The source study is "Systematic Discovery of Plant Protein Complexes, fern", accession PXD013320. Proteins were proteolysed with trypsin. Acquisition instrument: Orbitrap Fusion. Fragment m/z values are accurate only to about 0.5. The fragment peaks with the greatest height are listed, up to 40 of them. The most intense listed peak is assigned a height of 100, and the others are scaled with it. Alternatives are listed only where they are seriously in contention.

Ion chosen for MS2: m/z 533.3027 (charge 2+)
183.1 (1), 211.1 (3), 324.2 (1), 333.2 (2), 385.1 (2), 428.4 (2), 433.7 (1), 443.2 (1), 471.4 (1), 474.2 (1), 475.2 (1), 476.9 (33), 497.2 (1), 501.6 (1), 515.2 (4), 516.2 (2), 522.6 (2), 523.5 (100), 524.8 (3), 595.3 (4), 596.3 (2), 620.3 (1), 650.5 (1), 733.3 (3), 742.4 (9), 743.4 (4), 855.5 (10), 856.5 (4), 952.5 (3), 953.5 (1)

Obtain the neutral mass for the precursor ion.
Applying (m/z − 1.00728) × 2 yields 1064.591 Da.

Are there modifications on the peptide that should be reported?
No, nothing to report.

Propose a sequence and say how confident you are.
LPIFFDVSK
Confidence: almost certain, 99%

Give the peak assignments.
  211.1 b2
  333.2 y3
  428.4 y7++
  476.9 y8++
  595.3 y5
  596.3 y5 isotope
  733.3 b6
  742.4 y6
  743.4 y6 isotope
  855.5 y7
  856.5 y7 isotope
  952.5 y8
  953.5 y8 isotope